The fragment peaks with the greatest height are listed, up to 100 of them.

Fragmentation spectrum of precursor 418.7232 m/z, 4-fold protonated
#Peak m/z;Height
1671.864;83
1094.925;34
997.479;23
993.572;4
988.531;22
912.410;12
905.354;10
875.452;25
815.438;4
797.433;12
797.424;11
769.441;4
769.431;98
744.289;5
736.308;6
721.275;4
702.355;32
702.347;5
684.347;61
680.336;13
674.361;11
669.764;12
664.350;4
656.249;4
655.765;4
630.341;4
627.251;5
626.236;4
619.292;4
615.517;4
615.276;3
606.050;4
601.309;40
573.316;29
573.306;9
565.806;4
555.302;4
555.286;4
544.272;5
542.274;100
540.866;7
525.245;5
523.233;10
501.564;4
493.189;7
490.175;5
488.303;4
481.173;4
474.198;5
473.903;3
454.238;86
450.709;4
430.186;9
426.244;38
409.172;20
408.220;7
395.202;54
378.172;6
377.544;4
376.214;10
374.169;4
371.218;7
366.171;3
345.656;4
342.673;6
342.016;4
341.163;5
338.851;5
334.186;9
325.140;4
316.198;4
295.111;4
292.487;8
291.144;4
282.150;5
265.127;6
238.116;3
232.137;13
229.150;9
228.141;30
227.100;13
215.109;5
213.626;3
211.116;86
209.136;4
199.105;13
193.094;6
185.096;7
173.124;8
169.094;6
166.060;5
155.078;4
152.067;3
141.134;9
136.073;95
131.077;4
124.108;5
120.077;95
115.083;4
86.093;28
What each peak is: 136.073 imm Y; 199.105 int(PE-CO); 211.116 b2-NH3; 227.100 int(PE); 228.141 b2; 232.137 y2; 292.487 y7+++; 334.186 int(PVH); 342.673 b6++; 374.169 int(PEF); 377.544 b10+++; 378.172 y3-NH3; 395.202 y3; 426.244 a4; 454.238 b4; 525.245 y4-NH3; 542.274 y4; 565.806 b10++; 573.316 a5; 601.309 b5; 630.341 b11-H2O++; 684.347 b6; 769.431 a7; 797.433 b7; 875.452 y7; 988.531 y8; 1671.864 p
Match: ARPEFT[Dehydrated]LPVHFYGR, fairly high
PTMs: dehydration on T6 | Intensity explained: 61% | Cleavages seen: 8 of 13 | Protein: Glycogen phosphorylase, muscle form (PYGM, P00489) | Location: 193-206

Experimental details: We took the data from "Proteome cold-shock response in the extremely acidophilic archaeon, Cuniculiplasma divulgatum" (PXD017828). Sample from Cuniculiplasma divulgatum. Recorded for this sample: strain: S5 (JCM 30642T); material: cells; medium: modified DSMZ medium 88. Proteolysis was carried out with trypsin.